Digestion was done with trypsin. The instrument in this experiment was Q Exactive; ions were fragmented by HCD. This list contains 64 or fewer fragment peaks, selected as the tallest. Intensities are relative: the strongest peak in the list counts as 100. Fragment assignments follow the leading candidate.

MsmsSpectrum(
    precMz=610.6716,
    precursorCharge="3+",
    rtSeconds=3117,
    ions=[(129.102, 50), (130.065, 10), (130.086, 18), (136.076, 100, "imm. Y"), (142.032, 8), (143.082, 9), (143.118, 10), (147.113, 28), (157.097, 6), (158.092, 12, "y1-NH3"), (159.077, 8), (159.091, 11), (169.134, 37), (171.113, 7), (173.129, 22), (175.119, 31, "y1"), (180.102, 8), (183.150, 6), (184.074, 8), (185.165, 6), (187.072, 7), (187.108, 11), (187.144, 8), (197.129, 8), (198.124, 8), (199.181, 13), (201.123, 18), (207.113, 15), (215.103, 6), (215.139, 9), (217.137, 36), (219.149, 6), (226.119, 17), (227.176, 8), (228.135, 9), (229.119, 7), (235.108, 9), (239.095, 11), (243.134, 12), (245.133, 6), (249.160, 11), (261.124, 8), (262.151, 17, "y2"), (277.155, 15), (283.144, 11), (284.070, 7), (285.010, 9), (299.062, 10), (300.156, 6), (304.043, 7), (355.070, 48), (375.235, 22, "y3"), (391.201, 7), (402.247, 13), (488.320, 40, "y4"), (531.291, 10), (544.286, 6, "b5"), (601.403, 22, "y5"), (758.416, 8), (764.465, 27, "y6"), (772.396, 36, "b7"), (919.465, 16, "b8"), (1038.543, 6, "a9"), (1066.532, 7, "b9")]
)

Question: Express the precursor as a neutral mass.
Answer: Computed: 1828.993 Da. Method: (m/z − 1.00728) × 3.

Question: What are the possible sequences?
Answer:
  RGQTTLDFFYLIISR (secure, 99%)